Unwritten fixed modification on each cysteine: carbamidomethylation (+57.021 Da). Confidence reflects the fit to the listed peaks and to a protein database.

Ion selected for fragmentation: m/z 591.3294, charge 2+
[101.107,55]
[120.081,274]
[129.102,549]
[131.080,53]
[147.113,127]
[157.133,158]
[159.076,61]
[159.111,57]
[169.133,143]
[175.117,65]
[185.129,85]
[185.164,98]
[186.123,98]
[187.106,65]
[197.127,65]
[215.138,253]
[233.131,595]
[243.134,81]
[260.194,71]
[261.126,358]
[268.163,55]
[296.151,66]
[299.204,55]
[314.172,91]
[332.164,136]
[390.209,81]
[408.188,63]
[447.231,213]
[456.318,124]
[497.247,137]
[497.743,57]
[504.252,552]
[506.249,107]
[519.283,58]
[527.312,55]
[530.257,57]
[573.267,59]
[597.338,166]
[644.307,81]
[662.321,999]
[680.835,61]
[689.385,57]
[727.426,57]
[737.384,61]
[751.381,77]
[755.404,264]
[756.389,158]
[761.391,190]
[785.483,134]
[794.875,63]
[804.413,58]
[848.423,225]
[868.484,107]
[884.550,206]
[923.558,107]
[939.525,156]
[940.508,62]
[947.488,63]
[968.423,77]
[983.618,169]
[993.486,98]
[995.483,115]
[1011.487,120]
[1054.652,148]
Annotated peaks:
| m/z | ion |
|---|---|
| 147.113 | y1+ |
| 597.338 | y6+ |
| 755.404 | y8+ |
| 868.484 | y9+ |
| 939.525 | y10+ |
| 243.134 | b2+ |
| 314.172 | b3+ |
| 129.102 | y1-H2O+ |
| 215.138 | a2+ |
| 101.107 | immonium K |
Potential peptides:
- EIALGTPANAPK | 0.90
Formula: C52H88N14O17
Calculated mass: 1180.6452 Da
Error: -0.8 ppm
Share of listed intensity explained: 20%
Backbone bonds with an ion: 5 of 11
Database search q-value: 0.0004
From protein: XRE family transcriptional regulator (DWX27_05415, A0A415MZT1)
Position in protein: 109-120
Species: Bacteroides intestinalis
Measured neutral mass: 1180.644 Da
Residues the ladder does not order: E1-I2, G5-T6, P7-P11
Another precursor seems to contribute: M(+15.99)LAGKPYFSVASGGGTGR [z=3] - y1+ 175.117, b2+ 261.126, b3+ 332.164, y4+ 390.209, y5+ 447.231, y6+ 504.252, y8+ 662.321, y9+ 761.391, y10+ 848.423, y11+ 995.483

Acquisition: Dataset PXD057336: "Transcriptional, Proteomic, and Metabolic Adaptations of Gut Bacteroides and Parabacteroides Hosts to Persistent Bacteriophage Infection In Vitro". Peptides were generated by digestion with trypsin. Acquisition details: instrument Orbitrap Exploris 480, fragmentation HCD.